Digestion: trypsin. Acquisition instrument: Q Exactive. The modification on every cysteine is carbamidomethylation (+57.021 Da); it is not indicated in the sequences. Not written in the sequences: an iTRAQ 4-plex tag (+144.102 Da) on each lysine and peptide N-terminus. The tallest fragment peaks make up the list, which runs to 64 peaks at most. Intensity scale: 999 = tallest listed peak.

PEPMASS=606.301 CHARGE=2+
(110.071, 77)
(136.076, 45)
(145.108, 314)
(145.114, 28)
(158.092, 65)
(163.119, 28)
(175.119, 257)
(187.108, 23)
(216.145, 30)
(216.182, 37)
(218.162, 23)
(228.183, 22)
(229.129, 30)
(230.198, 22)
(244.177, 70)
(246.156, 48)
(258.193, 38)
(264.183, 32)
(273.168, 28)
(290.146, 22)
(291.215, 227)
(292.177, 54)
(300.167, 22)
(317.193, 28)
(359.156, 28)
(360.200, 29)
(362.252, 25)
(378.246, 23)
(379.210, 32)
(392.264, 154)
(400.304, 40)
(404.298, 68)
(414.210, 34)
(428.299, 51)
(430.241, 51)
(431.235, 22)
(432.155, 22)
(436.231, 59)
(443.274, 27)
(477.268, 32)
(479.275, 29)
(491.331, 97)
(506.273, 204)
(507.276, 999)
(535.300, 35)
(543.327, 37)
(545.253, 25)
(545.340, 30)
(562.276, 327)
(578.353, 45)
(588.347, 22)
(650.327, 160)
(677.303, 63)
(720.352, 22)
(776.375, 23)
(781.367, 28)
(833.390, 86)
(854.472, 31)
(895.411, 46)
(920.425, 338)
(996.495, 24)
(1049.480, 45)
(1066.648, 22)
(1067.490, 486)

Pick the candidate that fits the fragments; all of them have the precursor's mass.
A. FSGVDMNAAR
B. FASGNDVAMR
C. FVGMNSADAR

A, sequence FSGVDMNAAR. Count the b and y ions that match: 16 for A, 4 for B and 4 for C.

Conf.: 99%
Annotated peaks: 920.425 is y9 | 562.276 is y5 | 145.108 is cleaved tag | 175.119 is y1 | 650.327 is b5 | 833.390 is y8 | 158.092 is y1-NH3 | 677.303 is y6 | 436.231 is b3 | 292.177 is b1 | 246.156 is y2 | 895.411 is b7 | 535.300 is b4 | 414.210 is y4-NH3 | 379.210 is b2 | 264.183 is a1 | 229.129 is y2-NH3 | 317.193 is y3 | 781.367 is b6 | 359.156 is internal SGVD | 545.253 is y5-NH3 | 776.375 is y7 | 431.235 is y4 | 300.167 is y3-NH3 | 432.155 is internal DMNA